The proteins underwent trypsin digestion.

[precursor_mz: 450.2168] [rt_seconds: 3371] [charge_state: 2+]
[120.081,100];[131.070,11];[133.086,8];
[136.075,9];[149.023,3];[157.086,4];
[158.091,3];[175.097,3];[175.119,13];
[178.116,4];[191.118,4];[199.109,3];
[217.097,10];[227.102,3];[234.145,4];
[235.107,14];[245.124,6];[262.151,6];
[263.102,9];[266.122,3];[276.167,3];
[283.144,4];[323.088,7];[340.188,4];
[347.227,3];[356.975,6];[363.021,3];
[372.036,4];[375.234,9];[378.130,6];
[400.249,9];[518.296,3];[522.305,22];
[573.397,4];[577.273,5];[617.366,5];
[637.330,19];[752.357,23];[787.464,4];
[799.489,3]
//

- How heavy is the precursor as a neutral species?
  Computed: 898.419 Da. Method: (m/z − 1.00728) × 2.

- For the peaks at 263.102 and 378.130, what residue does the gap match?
  Measured gap 115.028 versus residue mass 115.027: a match to aspartate (D).

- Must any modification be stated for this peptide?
  No modification to report.

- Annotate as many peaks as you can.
  175.119 y1 +R
262.151 y2 +S
375.234 y3 +L
522.305 y4 +F
637.330 y5 +D
752.357 y6 +D
263.102 b2 +FD
378.130 b3 +D
158.091 y1-NH3
245.124 y2-NH3
235.107 a2
120.081 imm. F

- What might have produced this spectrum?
  FDDFLSR
Confidence: near certain, 99%

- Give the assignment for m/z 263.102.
  m/z 263.102 is due to b2, that is, the first 2 residues (FD), charge 1+.